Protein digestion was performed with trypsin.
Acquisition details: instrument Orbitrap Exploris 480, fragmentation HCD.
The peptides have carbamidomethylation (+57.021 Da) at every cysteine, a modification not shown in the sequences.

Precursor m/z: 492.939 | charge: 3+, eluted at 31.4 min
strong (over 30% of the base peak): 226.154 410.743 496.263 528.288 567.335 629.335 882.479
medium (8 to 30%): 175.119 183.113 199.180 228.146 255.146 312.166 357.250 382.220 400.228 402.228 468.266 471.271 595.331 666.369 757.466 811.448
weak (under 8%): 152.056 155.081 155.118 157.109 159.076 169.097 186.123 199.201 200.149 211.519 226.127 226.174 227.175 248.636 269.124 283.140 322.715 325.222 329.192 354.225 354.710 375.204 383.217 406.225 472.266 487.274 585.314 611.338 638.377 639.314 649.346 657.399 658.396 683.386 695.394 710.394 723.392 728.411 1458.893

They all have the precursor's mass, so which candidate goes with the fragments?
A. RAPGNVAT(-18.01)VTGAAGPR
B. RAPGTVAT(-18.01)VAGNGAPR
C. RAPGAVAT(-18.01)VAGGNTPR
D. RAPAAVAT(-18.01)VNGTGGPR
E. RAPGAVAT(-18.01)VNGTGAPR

Chosen: A (RAPGNVAT(-18.01)VTGAAGPR).

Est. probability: 90%
Peak annotations: PG internal (155.08) | T(-18.01)V-28 internal (155.12) | y1-18 (157.11) | TG internal (159.08) | AP internal (169.10) | y1 (175.12) | T(-18.01)V internal (183.11) | a2 (200.15) | b2 (228.15) | b5^2 (248.64) | y2-17 (255.15) | PGN internal (269.12) | y3-17 (312.17) | y3 (329.19) | a4 (354.23) | b8^2 (375.20) | b4 (382.22) | y4 (400.23) | y9^2 (406.23) | a5 (468.27) | y5 (471.27) | b5 (496.26) | y6 (528.29) | a6 (567.34) | b6 (595.33) | y7 (629.34) | a7 (638.38) | b7-17 (649.35) | b7 (666.37) | y8-18 (710.39) | y8 (728.41) | y9 (811.45) | y10 (882.48)